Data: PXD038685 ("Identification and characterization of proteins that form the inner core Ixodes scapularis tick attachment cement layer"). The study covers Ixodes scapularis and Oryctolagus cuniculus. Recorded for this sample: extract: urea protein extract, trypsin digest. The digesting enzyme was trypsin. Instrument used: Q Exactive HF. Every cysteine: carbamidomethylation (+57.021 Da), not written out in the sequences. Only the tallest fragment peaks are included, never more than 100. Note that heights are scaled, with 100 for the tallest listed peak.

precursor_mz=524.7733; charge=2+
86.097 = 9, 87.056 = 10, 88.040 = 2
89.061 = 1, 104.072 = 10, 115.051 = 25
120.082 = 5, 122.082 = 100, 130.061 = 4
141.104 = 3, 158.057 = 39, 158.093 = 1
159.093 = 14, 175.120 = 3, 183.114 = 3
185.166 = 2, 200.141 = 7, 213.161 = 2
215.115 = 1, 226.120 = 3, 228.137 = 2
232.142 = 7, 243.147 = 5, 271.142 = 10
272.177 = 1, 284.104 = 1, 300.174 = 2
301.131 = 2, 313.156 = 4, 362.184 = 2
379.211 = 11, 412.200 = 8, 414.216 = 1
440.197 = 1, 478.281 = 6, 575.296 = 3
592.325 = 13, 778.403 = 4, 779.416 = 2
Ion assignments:
175.120: y(1)
232.142: y(2)
379.211: y(3)
478.281: y(4)
592.325: y(5)
778.403: y(6)
158.057: b(1)
271.142: b(2)
158.093: y(1)-NH3
215.115: y(2)-NH3
362.184: y(3)-NH3
575.296: y(5)-NH3
440.197: b(3)-NH3
130.061: a(1)
243.147: a(2)
272.177: int(LW-CO)
300.174: int(LW)
301.131: int(WN)
414.216: int(LWN)
86.097: immonium L/I
87.056: immonium N
120.082: immonium F
159.093: immonium W
What it could be:
#1 [Carbamyl]-NLWNVFGR 90%
Modified residues: carbamylation on the N-terminus; Calculated monoisotopic mass: 1047.5250 Da; Mass error: +6.7 ppm; Explained intensity: 47%; Backbone bonds with an ion: 7 of 7; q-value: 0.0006; Observed mass: 1047.532 Da